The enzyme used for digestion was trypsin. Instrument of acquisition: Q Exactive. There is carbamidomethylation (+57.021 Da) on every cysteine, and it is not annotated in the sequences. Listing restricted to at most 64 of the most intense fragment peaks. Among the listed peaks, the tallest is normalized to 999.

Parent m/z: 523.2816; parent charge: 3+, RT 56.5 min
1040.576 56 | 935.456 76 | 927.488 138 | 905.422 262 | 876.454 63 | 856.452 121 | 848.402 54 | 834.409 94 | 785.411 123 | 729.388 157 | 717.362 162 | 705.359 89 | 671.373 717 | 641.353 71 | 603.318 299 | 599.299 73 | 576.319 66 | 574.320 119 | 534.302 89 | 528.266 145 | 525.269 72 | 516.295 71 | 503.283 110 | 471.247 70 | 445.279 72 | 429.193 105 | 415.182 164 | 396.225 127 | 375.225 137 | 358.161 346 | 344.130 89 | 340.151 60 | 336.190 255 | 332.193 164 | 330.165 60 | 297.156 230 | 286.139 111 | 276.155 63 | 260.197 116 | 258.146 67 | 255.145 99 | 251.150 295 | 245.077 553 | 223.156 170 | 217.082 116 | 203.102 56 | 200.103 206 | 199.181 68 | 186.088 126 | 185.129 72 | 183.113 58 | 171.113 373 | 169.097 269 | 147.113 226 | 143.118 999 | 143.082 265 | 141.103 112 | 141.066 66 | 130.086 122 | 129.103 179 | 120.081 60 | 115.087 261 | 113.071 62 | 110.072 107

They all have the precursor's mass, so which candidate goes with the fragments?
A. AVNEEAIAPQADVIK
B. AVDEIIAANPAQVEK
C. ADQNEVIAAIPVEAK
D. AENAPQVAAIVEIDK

B, peptide AVDEIIAANPAQVEK.

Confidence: firm, 99%
Assigned peaks: y1-H2O 129.103; y1-NH3 130.086; a2 143.118; y1 147.113; b2 171.113; a3 258.146; y2 276.155; b3 286.139; internal PAQ 297.156; y6 2+ 336.190; internal DEI-H2O 340.151; internal DEI 358.161; y3 375.225; internal PAQV 396.225; b4 415.182; internal DEII 471.247; y4 503.283; internal PAQVE 525.269; b5 528.266; y5 574.320; b6 641.353; y6 671.373; y7 785.411; y8 856.452; y9 927.488; y10 1040.576